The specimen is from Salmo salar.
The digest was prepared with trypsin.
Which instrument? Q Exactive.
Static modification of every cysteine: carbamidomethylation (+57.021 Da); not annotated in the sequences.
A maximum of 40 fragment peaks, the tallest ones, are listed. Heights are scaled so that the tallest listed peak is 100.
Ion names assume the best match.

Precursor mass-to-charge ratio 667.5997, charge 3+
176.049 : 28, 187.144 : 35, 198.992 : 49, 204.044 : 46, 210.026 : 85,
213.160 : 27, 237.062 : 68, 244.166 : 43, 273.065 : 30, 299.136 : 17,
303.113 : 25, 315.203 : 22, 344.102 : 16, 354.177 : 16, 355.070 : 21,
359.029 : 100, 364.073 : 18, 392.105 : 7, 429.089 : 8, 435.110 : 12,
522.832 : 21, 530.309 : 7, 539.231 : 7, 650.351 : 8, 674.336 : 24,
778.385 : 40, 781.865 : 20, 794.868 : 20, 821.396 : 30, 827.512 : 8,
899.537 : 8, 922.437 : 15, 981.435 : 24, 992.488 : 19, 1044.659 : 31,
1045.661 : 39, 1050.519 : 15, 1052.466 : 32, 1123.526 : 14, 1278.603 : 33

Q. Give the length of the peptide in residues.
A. 17 residues long.

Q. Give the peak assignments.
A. y2+ 244.166, y3+ 315.203, y6+ 674.336, y7+ 821.396, y8+ 981.435, y9+ 1052.466, y10+ 1123.526, b1+ 204.044, b2+ 364.073, b3+ 435.110, a1+ 176.049, internal CAA 303.113

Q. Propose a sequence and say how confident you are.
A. [Carbamyl]-CCAAEDQAACFTEEAPK - fairly high